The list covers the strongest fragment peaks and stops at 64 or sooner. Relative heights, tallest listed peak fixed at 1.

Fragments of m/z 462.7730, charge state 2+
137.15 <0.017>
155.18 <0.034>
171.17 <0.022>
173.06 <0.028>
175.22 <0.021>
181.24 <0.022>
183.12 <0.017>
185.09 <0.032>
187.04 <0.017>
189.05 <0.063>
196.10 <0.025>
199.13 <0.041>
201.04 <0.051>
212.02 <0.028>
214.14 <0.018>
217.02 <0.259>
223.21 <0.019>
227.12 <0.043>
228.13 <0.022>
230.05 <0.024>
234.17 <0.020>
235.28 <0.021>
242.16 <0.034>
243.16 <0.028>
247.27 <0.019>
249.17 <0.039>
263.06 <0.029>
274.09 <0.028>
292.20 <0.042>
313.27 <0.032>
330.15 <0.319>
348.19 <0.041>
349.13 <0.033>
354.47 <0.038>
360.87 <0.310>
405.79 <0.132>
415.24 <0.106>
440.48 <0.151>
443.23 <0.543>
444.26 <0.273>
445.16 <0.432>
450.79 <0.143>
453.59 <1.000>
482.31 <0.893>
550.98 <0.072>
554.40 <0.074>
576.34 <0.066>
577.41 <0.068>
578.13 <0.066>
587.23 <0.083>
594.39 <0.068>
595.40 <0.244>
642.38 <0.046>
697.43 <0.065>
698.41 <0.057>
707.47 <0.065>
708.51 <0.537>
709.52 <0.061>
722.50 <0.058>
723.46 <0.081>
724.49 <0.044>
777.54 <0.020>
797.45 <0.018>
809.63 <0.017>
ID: SELLPTVR[Label:13C(6)15N(4)]
ID confidence: 98%
Alternatives: none found
Modified residues: a heavy SILAC label on R8 | Share of listed intensity explained: 58% | Backbone bonds with an ion: 4 of 7 | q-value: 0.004 | Protein: Multifunctional protein CAD (CAD, P27708) | Location: 1326-1333 | Taxon: Homo sapiens
Fragment matches: 185.09 (y1+), 189.05 (a2+), 199.13 (b2-H2O+), 217.02 (b2+), 330.15 (b3+), 415.24 (a4+), 443.23 (b4+), 453.59 (p-H2O++), 482.31 (y4+), 577.41 (y5-H2O+), 595.40 (y5+), 708.51 (y6+), 709.52 (y6+ 13C), 722.50 (b7-H2O+)

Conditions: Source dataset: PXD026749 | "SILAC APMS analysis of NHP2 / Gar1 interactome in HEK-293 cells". The material is from Homo sapiens. The sample: strain: HEK293 Flp-In T-REx; material: GFP-Trap immunoprecipitate from whole-cell extract; treatment: doxycycline induction of GFP-tagged bait; time: 3 h induction; extract: SDS-PAGE gel slices, in-gel trypsin digest; mixed silac conditions: parental control cells (light), GFP-NHP2 (medium), GFP-GAR1 (heavy). The peptides result from digestion with trypsin. The measurements were made on LTQ Orbitrap Elite. MS2 resolution: low (0.5 m/z tolerance).